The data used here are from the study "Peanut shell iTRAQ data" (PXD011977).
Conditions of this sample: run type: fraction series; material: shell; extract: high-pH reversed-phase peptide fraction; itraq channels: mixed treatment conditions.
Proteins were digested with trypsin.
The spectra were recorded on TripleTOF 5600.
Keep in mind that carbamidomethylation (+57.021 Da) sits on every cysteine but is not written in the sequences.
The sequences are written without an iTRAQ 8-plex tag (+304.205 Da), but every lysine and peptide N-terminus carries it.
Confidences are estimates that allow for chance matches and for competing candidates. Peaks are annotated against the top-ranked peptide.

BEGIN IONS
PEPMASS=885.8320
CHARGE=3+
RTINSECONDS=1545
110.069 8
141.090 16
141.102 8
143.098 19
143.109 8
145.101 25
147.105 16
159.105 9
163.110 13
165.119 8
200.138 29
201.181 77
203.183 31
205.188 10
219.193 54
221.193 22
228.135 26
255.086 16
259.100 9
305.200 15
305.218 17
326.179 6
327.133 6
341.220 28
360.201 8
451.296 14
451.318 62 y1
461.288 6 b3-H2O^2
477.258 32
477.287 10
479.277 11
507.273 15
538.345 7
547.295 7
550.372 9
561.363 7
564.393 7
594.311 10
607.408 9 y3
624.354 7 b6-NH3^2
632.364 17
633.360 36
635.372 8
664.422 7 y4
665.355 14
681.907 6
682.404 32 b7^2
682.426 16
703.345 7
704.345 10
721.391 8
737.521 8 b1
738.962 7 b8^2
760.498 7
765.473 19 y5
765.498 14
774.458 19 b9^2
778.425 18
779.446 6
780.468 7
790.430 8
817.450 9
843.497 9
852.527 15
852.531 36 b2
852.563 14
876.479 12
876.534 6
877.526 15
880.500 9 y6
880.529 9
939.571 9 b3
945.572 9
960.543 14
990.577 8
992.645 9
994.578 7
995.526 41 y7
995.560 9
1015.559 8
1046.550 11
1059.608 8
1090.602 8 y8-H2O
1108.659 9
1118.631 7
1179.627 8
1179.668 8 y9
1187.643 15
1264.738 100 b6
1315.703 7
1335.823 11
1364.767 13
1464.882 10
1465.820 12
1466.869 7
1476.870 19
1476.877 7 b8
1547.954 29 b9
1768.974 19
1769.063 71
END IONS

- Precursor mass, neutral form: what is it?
  2654.474 Da. Working: subtract the proton mass 1.00728 from the m/z, then multiply by 3.

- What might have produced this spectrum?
  KDSPLDVIAIN(+0.98)DTGGVK, probability 98%

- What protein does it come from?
  Glyceraldehyde-3-phosphate dehydrogenase (F8UX79), residues 93 to 109 (not unique: other genes encoding it, 1).

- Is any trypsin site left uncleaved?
  The enzyme failed to cut after K1, giving a count of 1.

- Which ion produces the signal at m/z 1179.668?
  m/z: 1179.668 | Ion: y9 | Description: the last 9 residues (AINDTGGVK), charge 1+

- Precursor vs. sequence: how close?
  We calculate m/z 885.8492, so the error is -19.5 ppm.